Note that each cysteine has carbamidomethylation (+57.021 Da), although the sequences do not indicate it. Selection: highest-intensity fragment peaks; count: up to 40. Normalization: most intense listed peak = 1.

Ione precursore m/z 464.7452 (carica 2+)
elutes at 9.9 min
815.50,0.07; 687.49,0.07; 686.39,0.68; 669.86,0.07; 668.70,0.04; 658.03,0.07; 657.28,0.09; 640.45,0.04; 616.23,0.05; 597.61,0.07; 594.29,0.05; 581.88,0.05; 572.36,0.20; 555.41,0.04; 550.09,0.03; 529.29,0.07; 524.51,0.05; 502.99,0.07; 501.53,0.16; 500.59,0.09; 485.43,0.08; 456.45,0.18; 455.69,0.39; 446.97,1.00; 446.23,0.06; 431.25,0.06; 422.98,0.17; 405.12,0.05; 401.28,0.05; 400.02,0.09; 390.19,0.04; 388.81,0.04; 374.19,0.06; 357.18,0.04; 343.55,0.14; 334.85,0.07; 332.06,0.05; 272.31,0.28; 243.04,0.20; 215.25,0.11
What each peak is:
272.31	y2 +PR
501.53	y4 +TQ
572.36	y5 +A
686.39	y6 +N
815.50	y7 +E
243.04	b2 +IE
357.18	b3 +N
529.29	b5 +AT
657.28	b6 +Q
555.41	y5-NH3
640.45	b6-NH3
215.25	a2
455.69	p-H2O(2+)
687.49	y6 iso1
Peptide call: IENATQPR, confident, 99%
Molecular formula: C38H65N13O14; Calculated monoisotopic mass: 927.4774 Da; Share of listed intensity explained: 47%; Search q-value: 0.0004; Protein: Riboflavin biosynthesis protein RibD (ribD, A0A136WC06); Position in protein: 208-215; Stretches of unproven order: P7-R8

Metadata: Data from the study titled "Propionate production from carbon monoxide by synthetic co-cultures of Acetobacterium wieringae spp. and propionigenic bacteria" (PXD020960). The study covers Acetobacterium wieringae and Anaerotignum neopropionicum DSM 3847. Recorded for this sample: strain: Acetobacterium wieringae strain JM + Anaerotignum neopropionicum DSM 3847; material: cell pellet; treatment: carbon monoxide with 20 mM acetate; medium: basal medium with 1 mM formate, 0.1 g/L yeast extract, 20 mM acetate, CO/N2/CO2 (50:30:20) headspace; time: day 15; extract: SDS lysate, in-gel trypsin digest; fraction: gel slice 1. Protein digestion was performed with trypsin. Peptides were fragmented with CID and the spectra were recorded on LTQ Orbitrap. Fragment m/z values are accurate only to about 0.5.